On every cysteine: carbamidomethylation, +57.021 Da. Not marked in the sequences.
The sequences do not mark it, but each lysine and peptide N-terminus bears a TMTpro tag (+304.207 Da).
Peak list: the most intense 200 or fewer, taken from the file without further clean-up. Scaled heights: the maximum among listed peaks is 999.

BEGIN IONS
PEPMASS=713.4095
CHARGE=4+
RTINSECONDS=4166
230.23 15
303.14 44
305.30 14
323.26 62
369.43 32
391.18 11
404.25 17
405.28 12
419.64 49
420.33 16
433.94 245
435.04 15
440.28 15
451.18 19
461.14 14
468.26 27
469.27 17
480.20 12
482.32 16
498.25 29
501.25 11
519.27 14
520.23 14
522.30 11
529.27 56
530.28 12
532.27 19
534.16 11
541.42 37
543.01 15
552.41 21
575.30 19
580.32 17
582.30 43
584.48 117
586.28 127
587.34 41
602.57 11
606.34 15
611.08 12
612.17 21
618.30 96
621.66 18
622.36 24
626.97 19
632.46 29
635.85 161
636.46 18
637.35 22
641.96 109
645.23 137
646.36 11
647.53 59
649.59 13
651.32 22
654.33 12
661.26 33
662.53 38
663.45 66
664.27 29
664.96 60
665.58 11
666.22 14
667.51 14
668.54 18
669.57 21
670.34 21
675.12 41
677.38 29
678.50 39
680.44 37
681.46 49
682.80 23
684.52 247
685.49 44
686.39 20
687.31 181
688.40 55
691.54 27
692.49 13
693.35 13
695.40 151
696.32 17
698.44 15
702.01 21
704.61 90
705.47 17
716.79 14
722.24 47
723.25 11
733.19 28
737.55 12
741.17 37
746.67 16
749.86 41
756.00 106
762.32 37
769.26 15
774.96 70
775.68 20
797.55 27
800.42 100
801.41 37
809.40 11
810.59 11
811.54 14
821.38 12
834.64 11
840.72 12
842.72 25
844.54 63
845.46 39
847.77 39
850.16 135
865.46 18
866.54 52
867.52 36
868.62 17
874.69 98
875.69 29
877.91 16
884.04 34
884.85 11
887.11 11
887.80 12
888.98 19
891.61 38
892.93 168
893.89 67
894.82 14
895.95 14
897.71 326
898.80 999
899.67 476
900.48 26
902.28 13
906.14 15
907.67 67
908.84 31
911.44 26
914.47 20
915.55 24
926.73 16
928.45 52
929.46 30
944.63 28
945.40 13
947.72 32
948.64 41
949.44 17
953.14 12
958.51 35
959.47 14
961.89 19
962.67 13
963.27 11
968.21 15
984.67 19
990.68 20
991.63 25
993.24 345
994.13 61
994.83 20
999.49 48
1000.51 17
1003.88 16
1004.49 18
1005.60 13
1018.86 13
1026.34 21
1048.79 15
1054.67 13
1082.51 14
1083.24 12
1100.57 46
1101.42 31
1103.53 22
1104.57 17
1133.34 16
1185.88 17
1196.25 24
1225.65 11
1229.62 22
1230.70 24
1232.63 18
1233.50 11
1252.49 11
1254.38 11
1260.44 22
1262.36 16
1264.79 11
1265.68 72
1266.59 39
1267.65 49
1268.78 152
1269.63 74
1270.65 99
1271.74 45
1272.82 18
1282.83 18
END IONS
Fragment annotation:
y3	303.14
b2++	433.94
y5	529.27
y5 13C	530.28
y6	586.28
y6 13C	587.34
b9+++	641.96
b10+++	684.52
y7	687.31
y7 13C	688.40
b12+++	756.00
y8	800.42
y8 13C	801.41
b15+++	850.16
b2	866.54
b2 13C	867.52
b17+++	892.93
y9	928.45
y9 13C	929.46
y16++	993.24
y10	999.49
y10 13C	1000.51
y11	1100.57
y11 13C	1101.42
y12	1229.62
Call: KEPPKEETAQLTGPEAGR
P(correct): 99%
Molecular formula: C106[13C]21H211N27[15N]6O39 | Calculated mass: 2849.6069 Da | Precursor error: +0.7 ppm | Share of listed intensity explained: 26% | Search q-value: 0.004 | Measured neutral mass: 2849.609 Da

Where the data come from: The analysed material came from Homo sapiens. Recorded for this sample: strain: HEK293; material: streptavidin pulldown of cell lysate; extract: biotinylated proteins (BASU proximity labelling, streptavidin enrichment); mixed conditions: ZIKV sfRNA-BoxB or control RNA motif, Zika virus or mock infection. Digested with trypsin. The fragmentation method was CID, and the measurements were made on Q Exactive HF. Expect fragment mass errors of up to 0.5 m/z.